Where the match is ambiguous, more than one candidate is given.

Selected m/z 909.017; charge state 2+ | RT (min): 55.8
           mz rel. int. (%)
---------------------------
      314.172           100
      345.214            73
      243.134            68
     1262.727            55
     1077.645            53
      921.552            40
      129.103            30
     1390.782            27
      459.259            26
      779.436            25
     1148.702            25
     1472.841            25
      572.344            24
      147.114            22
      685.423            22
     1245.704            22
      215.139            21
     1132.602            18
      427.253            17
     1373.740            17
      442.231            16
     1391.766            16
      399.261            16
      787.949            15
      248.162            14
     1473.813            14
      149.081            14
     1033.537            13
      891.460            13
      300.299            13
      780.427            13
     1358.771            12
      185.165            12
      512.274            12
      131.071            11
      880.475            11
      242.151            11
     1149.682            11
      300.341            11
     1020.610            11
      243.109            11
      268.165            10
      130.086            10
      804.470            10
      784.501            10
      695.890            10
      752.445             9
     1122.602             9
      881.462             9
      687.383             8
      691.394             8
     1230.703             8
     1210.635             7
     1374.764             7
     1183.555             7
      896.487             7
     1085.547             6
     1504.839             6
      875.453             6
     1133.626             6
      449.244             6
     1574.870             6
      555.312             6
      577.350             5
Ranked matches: {"IEALQNAGVHVILNPTK": "99%"}
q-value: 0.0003 | Species: Plasmodium falciparum | Precursor neutral mass: 1816.019 Da | Order taken from the database: I1-E2, N6-A7
Assigned peaks: 314.172 is b3, 345.214 is y3, 243.134 is b2, 1262.727 is y12, 1077.645 is y10, 921.552 is y8, 129.103 is y1-H2O, 1390.782 is y13, 459.259 is y4, 779.436 is y15-NH3(2+), 1472.841 is b14, 572.344 is y5, 147.114 is y1, 685.423 is y6, 1245.704 is b12, 215.139 is a2, 1132.602 is b11, 427.253 is b4, 1373.740 is y13-NH3, 442.231 is y4-NH3, 399.261 is a4, 787.949 is y15(2+), 248.162 is y2, 1033.537 is b10, 1358.771 is b13, 242.151 is internal-LQ, 1020.610 is y9, 243.109 is internal-QN, 130.086 is y1-NH3, 784.501 is y7, 695.890 is y13(2+), 752.445 is y14(2+), 687.383 is y13-NH3(2+), 896.487 is b9, 1574.870 is y15, 555.312 is b5

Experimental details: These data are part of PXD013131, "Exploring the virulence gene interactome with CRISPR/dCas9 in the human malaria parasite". The sample was sourced from Plasmodium falciparum 3D7. Recorded for this sample: strain: 3D7. Digestion enzyme: trypsin. For these measurements the instrument was Q Exactive HF-X and fragmentation was done by HCD.